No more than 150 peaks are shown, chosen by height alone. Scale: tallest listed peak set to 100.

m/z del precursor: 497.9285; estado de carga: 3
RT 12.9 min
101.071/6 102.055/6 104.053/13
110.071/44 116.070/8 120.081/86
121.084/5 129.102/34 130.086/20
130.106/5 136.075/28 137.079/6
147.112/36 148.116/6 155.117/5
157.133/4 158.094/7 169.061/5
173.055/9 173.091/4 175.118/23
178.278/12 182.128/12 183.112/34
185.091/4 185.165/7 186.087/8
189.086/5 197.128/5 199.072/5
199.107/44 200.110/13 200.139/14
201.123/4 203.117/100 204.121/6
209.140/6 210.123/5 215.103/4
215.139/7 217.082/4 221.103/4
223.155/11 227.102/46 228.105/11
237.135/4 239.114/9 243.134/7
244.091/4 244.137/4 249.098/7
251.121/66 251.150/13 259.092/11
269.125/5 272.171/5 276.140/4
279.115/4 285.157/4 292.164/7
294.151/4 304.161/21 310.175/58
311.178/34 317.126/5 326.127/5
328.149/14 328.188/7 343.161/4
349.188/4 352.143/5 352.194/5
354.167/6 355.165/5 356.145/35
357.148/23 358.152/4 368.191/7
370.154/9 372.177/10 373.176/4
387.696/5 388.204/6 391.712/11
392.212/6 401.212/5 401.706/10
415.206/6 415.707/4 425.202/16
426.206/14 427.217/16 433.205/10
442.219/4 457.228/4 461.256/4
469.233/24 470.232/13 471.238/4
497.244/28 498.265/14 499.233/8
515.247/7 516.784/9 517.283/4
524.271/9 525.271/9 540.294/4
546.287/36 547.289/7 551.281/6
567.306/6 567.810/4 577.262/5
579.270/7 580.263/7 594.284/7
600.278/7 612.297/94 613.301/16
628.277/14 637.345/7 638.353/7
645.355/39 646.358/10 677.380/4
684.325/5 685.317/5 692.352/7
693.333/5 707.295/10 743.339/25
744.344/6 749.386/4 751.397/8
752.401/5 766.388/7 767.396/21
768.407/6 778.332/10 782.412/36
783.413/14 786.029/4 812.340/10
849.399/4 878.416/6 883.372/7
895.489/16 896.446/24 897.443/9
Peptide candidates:
#1 QVMTHLHVIEER | almost certain, 99%
Modifications: none | Chemical formula: C64H106N20O19S | Precursor mass error: -1.8 ppm | Share of listed intensity explained: 20% | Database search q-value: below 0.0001 | Protein match: Amyloid beta precursor like protein 2 (APLP2, Q06481) | Protein positions: 528-539 | Taxon: Homo sapiens | Cleavage: one end was not made by the enzyme | Stretches of unproven order: Q1-M3, H5-L6
Peak assignments: 175.118 y1, 304.161 y2, 433.205 y3, 546.287 y4, 645.355 y5, 782.412 y6, 391.712 y6++, 516.784 y8++, 567.306 y9++, 158.094 y1-NH3, 210.123 b2-H2O, 579.270 b5-H2O, 692.352 b6-H2O, 693.333 b6-NH3, 415.206 b7-H2O++, 101.071 a1, 200.139 a2, 352.143 int(MTH-H2O), 352.194 int(THL), 354.167 int(IEE-H2O), 370.154 int(MTH), 372.177 int(IEE), 102.055 imm(E), 104.053 imm(M), 110.071 imm(H), 392.212 y6++ M+1, 415.707 b7-H2O++ M+1, 517.283 y8++ M+1, 547.289 y4 M+1, 567.810 y9++ M+1, 646.358 y5 M+1, 783.413 y6 M+1

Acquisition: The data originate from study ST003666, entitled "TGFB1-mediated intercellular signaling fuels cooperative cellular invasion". The sample was obtained from Homo sapiens. Conditioned media from leader and follower cultures; label-free LC-MS/MS proteomics on Orbitrap Fusion Lumos, searched against human UniProtKB/Swiss-Prot. The sample: material: conditioned medium; strain: follower subpopulation. Proteins were cut into peptides with trypsin. Spectra were recorded on Thermo Orbitrap Fusion Lumos Tribrid using HCD fragmentation.